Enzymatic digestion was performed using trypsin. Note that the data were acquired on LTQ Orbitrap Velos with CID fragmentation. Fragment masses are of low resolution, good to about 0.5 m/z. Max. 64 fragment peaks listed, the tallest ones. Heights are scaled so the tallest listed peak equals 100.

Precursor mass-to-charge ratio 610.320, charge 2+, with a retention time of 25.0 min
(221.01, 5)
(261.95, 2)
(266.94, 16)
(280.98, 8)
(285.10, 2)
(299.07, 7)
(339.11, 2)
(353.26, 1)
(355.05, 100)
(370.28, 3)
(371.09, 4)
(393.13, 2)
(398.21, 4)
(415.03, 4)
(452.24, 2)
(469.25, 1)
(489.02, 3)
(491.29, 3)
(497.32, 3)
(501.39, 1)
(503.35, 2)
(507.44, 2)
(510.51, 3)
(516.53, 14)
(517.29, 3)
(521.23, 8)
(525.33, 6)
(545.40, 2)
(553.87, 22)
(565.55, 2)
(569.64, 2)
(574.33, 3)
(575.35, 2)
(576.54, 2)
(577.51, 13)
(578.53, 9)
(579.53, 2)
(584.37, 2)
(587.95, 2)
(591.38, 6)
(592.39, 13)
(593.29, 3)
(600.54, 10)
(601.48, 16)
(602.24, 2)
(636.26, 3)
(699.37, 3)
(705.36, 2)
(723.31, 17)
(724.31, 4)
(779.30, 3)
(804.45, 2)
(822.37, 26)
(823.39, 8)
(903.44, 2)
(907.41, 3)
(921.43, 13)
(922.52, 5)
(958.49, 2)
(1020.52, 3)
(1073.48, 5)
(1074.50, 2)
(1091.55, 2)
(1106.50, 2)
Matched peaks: b3-H2O = 266.94; b3 = 285.10; y3 = 393.13; b5 = 497.32; y4 = 521.23; precursor-H2O^2+ = 601.48; y5 = 636.26; b7 = 699.37; y6 = 723.31; y6 M+1 = 724.31; b9 = 958.49; y10 = 1091.55
Match: QGVVISN(+0.98)KMDK
Match probability: 80%
Next best: QGVIVSN(+0.98)KMDK - 20%
These differ by one swap of neighbours.